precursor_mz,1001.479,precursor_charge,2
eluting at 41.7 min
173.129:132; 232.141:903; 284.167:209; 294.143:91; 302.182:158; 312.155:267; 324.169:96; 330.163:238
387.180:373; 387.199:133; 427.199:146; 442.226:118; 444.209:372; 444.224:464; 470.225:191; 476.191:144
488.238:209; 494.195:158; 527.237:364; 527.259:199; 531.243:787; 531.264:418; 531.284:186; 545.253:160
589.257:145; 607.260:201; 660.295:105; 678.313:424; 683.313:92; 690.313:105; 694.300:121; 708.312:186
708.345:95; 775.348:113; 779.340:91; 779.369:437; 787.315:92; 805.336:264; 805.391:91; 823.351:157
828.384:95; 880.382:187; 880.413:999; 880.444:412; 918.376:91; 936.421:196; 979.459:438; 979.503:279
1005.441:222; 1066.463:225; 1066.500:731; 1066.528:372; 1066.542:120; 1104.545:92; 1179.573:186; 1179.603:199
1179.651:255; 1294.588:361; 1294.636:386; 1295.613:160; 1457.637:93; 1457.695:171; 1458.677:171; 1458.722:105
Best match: [Acetyl]-SSIGTGYDLSVTTFSPDGR, secure, 99%
Modified residues: acetylation on the N-terminus | Theoretical neutral mass: 2000.9327 Da | Share of listed intensity explained: 54% | Cleavages seen: 14 of 18 | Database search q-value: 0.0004
Ions assigned: 232.141 [y2+]; 444.224 [y4+]; 531.243 [y5+]; 678.313 [y6+]; 779.369 [y7+]; 880.413 [y8+]; 979.503 [y9+]; 1066.528 [y10+]; 1179.603 [y11+]; 1294.636 [y12+]; 1457.695 [y13+]; 330.163 [b3+]; 387.180 [b4+]; 488.238 [b5+]; 545.253 [b6+]; 708.312 [b7+]; 823.351 [b8+]; 936.421 [b9+]; 427.199 [y4-NH3+]; 828.384 [y16-NH3++]; 312.155 [b3-H2O+]; 470.225 [b5-H2O+]; 527.237 [b6-H2O+]; 690.313 [b7-H2O+]; 805.336 [b8-H2O+]; 1005.441 [b10-H2O+]

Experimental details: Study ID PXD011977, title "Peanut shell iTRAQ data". Sample species: Arachis hypogaea. Experimental condition: run type: fraction series; material: shell; extract: high-pH reversed-phase peptide fraction; itraq channels: mixed treatment conditions. enzyme=trypsin. Acquisition was done on TripleTOF 5600.